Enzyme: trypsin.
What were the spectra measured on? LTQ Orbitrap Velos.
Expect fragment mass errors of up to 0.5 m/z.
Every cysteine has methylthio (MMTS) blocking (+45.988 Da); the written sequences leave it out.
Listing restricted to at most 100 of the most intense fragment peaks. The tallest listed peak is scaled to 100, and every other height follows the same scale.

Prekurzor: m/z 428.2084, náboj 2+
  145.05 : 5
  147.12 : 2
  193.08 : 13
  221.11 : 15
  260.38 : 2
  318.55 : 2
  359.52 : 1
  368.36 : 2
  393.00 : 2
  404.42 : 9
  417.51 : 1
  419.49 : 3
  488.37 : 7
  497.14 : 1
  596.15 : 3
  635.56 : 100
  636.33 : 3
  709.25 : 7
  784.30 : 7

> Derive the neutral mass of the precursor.
854.402 Da, which is the difference m/z − 1.00728 multiplied by 2.

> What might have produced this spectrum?
ACFEVIK
Confidence: 0.99

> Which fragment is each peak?
y1 (147.12), a2 (193.08), b2 (221.11), precursor-H2O^2 (419.49), y4 (488.37), b4 (497.14), b5 (596.15), y5 (635.56), b6 (709.25), y6 (784.30)

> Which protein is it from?
Isocitrate dehydrogenase [NAD] subunit, mitochondrial (BEMITA_LOCUS4779, A0A9P0A730), residues 321 to 327.